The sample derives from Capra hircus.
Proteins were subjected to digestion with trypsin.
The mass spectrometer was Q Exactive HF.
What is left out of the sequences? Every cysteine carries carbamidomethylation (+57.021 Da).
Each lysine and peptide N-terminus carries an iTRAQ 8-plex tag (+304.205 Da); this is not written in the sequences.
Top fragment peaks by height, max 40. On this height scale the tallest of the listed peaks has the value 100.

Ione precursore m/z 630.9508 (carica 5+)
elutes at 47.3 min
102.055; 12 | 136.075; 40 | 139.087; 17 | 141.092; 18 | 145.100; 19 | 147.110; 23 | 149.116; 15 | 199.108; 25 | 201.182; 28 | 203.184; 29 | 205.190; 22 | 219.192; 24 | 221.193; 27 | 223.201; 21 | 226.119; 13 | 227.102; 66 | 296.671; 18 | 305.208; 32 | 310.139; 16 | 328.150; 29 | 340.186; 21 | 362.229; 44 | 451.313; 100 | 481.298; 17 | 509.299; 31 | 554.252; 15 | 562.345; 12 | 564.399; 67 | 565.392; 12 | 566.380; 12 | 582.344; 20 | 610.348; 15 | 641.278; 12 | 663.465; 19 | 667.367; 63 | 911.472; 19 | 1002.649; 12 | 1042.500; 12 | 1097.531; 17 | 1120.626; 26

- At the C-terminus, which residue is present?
  K, lysine.

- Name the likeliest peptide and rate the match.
  GFTGIDSDYEKPETPELVLK
Match probability: 99%

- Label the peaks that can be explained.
  451.313 (y1+), 564.399 (y2+), 663.465 (y3+), 1002.649 (y6+), 362.229 (b1+), 509.299 (b2+), 610.348 (b3+), 667.367 (b4+), 1097.531 (b8+), 911.472 (b11++), 481.298 (a2+), 582.344 (a3+), 199.108 (int TP), 227.102 (int PE), 310.139 (int PET-H2O), 328.150 (int PET), 340.186 (int PEL), 562.345 (int EK), 102.055 (Imm-E), 136.075 (Imm-Y), 305.208 (whole tag)

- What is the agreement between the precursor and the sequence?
  -2.8 ppm, based on a calculated m/z of 630.9526.

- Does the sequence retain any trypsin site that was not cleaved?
  No.